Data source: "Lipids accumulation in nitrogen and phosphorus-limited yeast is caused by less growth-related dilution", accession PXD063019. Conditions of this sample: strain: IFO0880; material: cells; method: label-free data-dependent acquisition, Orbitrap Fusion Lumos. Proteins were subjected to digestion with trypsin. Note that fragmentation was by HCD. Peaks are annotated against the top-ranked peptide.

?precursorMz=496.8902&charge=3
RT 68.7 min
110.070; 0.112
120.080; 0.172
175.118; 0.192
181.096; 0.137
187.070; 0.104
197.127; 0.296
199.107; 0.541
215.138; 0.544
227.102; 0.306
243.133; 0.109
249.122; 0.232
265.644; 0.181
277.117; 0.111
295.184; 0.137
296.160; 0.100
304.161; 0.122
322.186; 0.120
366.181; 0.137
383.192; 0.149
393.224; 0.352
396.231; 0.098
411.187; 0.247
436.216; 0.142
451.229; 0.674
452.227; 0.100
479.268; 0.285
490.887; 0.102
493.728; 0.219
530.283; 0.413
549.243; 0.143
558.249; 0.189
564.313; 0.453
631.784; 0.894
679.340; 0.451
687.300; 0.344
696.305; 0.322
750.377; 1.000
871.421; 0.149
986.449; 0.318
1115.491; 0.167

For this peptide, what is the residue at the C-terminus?
Residue: arginine (R).

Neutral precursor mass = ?
It is 1487.649 Da, since (m/z − 1.00728) × 3 gives that value.

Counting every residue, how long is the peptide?
Its length is 11 residues.

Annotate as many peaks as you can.
ion	m/z
y1 +R	175.12
y2 +F	322.19
y3 +A	393.22
y4 +H	530.28
y4 2+	265.64
y6 +C[+125.0477]L	871.42
y6 2+	436.22
y7 +D	986.45
y7 2+	493.73
y8 +E	1115.49
y8 2+	558.25
y9 2+ +F	631.78
y10 2+ +E	696.31
b2 +PE	227.10
y8-H2O 2+	549.24
y10-H2O 2+	687.30
a2	199.11
p-H2O 3+	490.89
internal EF-CO	249.12
internal EF	277.12
immonium H	110.07
immonium F	120.08

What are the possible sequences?
PEFEDC[+125.0477]LHAFR (prob. 0.99)

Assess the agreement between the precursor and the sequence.
Against the calculated m/z of 496.8907, the error is -1.1 ppm.

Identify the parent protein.
Non-structural maintenance of chromosomes element 1 homolog (FGENESH: predicted gene_1.438, A0A0K3C7C2, Rhodotorula toruloides), residues 979 to 989; the same sequence is also encoded elsewhere (other genes: 6).

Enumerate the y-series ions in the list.
y1, y2, y3, y4, y6, y7, y8, y9 and y10.

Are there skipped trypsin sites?
None present.